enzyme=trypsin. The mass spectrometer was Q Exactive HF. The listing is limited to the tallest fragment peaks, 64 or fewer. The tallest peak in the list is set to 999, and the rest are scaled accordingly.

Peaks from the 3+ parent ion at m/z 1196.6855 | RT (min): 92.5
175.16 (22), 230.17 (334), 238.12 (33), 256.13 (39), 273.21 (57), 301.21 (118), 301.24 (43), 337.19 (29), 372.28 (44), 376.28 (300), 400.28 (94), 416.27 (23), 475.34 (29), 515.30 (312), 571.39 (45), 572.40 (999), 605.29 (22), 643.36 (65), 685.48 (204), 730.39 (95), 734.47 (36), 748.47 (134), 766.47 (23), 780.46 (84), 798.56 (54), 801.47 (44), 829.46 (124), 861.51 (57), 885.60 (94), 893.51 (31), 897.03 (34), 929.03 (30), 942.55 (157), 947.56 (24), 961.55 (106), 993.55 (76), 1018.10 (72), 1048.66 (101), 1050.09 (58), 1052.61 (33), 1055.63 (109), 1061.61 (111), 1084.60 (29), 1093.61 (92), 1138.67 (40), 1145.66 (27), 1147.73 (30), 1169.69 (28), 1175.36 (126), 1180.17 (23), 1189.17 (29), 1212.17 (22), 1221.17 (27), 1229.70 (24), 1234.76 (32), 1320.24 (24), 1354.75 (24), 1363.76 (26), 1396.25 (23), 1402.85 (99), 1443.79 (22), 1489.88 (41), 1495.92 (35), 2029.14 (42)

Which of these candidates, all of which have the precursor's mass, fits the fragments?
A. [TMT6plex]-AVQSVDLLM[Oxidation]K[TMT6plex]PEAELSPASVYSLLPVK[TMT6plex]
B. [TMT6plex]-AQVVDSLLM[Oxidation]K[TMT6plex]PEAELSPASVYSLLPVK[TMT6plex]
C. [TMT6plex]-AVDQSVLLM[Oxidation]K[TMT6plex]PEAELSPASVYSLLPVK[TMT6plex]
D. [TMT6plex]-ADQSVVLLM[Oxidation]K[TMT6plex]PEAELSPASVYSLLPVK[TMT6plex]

Answer: C
The counts of b and y ions that match are 24 for A, 23 for B, 27 for C and 24 for D.

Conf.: secure
Interpreted peaks: 376.28 is y1; 475.34 is y2; 572.40 is y3; 685.48 is y4; 798.56 is y5; 885.60 is y6; 1048.66 is y7; 1147.73 is y8; 1234.76 is y9; 1402.85 is y11; 1489.88 is y12; 2029.14 is y17; 301.21 is b1; 400.28 is b2; 515.30 is b3; 643.36 is b4; 730.39 is b5; 829.46 is b6; 942.55 is b7; 1055.63 is b8; 780.46 is b10^2; 893.51 is b12^2; 929.03 is b13^2; 993.55 is b14^2; 1050.09 is b15^2; 1093.61 is b16^2; 1221.17 is b19^2; 1138.67 is b9-CH4SO; 1495.92 is b10-CH4SO; 1084.60 is b16-H2O^2; 1212.17 is b19-H2O^2; 1443.79 is b23-NH3^2; 273.21 is a1; 372.28 is a2; 801.47 is a6; 1175.36 is parent-CH4SO^3; 238.12 is int(SPA-H2O); 256.13 is int(SPA); 605.29 is int(PASVYS); 230.17 is tag ion